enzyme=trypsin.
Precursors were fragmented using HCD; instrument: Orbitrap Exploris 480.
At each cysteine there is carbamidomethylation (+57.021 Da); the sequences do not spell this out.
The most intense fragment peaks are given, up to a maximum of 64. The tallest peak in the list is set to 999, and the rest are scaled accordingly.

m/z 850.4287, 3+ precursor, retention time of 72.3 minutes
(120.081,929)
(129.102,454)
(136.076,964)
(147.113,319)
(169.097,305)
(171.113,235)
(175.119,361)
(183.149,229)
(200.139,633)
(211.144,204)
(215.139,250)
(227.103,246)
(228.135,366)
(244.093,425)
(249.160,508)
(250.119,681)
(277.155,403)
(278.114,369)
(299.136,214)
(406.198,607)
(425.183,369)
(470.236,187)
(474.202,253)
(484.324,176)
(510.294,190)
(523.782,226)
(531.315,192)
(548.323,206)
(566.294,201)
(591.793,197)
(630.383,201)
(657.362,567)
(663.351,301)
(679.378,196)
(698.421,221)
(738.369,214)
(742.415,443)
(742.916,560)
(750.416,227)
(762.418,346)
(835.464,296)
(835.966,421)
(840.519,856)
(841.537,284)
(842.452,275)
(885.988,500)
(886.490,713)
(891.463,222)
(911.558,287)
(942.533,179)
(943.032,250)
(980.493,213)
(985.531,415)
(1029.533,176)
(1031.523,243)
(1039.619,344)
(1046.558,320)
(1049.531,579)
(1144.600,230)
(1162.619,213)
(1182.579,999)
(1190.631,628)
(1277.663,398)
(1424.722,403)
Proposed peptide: GADMVFVTAGMGGGTGTGAAPIVAEIAK, 90%
PTMs: none
Calculated mass: 2548.2665 Da
Precursor mass error: -0.9 ppm
Intensity explained: 22%
Measured neutral mass: 2548.264 Da
Order not shown by the fragments: G1-D3, M4-V5, F6-T17, G18-A19, P21-I22, A24-A27
Annotation:
imm. F	120.08
y1-H2O	129.10
y1	147.11
y2-H2O	200.14
b3	244.09
b5	474.20
y5	531.32
y6	630.38
y8	840.52
y9	911.56
y23-H2O++	1029.53
y11	1039.62
y25-H2O++	1144.60